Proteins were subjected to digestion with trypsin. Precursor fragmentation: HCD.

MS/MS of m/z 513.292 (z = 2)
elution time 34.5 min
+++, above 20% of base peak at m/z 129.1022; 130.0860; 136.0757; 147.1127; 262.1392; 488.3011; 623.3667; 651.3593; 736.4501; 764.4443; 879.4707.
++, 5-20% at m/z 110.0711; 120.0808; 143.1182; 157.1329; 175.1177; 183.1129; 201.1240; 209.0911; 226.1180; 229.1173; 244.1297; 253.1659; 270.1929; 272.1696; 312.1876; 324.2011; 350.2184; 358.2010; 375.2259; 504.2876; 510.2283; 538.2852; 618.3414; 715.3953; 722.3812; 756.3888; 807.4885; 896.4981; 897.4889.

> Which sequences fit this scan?
LRAFYLDK - confident

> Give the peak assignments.
879.4707 (b7); 147.1127 (y1); 129.1022 (y1-H2O); 651.3593 (b5); 130.0860 (y1-NH3); 262.1392 (y2); 764.4443 (b6); 736.4501 (a6); 136.0757 (Y immonium); 488.3011 (b4); 623.3667 (a5); 504.2876 (parent-H2O²⁺); 244.1297 (y2-H2O); 253.1659 (b2-NH3); 120.0808 (F immonium); 229.1173 (LD internal); 324.2011 (b3-NH3); 756.3888 (y6); 375.2259 (y3); 538.2852 (y4); 201.1240 (LD-CO internal); 358.2010 (y3-NH3); 270.1929 (b2)